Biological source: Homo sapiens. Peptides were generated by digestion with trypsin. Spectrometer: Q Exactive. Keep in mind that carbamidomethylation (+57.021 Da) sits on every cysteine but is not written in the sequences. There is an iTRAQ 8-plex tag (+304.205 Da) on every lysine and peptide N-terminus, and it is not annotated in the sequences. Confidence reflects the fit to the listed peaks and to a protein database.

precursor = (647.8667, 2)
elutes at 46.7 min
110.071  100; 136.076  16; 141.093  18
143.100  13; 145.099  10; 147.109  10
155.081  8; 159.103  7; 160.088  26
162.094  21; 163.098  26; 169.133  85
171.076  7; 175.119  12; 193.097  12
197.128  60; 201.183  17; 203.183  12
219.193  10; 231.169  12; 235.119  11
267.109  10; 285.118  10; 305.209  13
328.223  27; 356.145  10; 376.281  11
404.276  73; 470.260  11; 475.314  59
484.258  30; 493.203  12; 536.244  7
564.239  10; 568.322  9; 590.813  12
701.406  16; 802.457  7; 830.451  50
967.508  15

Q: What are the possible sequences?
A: VAPEEHPVL
Reliability: 99%
Alternative assignments: -

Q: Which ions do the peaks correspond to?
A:
  231.169 y2
  328.223 y3
  404.276 b1
  475.314 b2
  701.406 b4
  830.451 b5
  967.508 b6
  484.258 b6++
  376.281 a1
  802.457 a5
  169.133 int PV-CO
  197.128 int PV
  235.119 int HP
  267.109 int EH
  356.145 int PEE
  493.203 int PEEH
  110.071 H immonium
  305.209 intact tag

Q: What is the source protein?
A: Actin, cytoplasmic 2 (ACTG1, P63261), residues 96 to 104; the same sequence is also encoded elsewhere (other genes: 2).

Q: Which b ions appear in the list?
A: b1, b2, b4, b5 and b6.

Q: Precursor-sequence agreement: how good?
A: theoretical_mz=647.8691; error=-3.6 ppm.

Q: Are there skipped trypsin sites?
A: Missed cleavages: none.